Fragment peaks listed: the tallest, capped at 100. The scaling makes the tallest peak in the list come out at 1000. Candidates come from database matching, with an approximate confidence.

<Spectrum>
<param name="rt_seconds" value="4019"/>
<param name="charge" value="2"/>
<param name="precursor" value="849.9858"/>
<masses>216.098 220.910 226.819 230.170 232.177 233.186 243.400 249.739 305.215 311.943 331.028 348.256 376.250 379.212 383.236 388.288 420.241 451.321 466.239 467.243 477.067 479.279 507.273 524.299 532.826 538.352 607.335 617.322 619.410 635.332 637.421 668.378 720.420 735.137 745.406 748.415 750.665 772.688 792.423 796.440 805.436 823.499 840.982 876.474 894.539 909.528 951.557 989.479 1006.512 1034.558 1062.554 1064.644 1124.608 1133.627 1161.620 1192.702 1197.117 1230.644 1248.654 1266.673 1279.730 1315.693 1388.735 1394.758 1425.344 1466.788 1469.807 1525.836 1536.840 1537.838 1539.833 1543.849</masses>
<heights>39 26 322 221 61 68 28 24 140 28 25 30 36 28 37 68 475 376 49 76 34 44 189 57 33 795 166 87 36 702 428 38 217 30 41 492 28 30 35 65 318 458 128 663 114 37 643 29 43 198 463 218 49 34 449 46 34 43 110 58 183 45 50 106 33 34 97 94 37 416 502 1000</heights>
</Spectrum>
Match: (tmtpro)-DSQIGAWVSK(tmtpro)
Certainty: high, 99%
Mods: a TMTpro tag on the N-terminus and a TMTpro tag on K10
Molecular formula: C64[13C]14H125N15[15N]4O22
Monoisotopic mass: 1697.9598 Da
Matched intensity: 67%
Backbone bonds with an ion: 9 of 9
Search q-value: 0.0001
Observed mass: 1697.957 Da
What each peak is: 451.321 (y1 +K(tmtpro)), 538.352 (y2 +S), 637.421 (y3 +V), 823.499 (y4 +W), 894.539 (y5 +A), 951.557 (y6 +G), 1064.644 (y7 +I), 532.826 (y7²⁺), 1192.702 (y8 +Q), 1279.730 (y9 +S), 420.241 (b1 +(tmtpro)-D), 507.273 (b2 +S), 635.332 (b3 +Q), 748.415 (b4 +I), 805.436 (b5 +G), 876.474 (b6 +A), 1062.554 (b7 +W), 1161.620 (b8 +V), 1248.654 (b9 +S), 619.410 (y3-H2O), 617.322 (b3-H2O), 1230.644 (b9-H2O), 479.279 (a2), 607.335 (a3), 720.420 (a4), 1034.558 (a7), 1133.627 (a8), 840.982 (precursor-H2O²⁺), 216.098 (int SQ), 305.215 (cleaved tag)

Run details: Digestion: trypsin. The measurements were made on Orbitrap Fusion Lumos.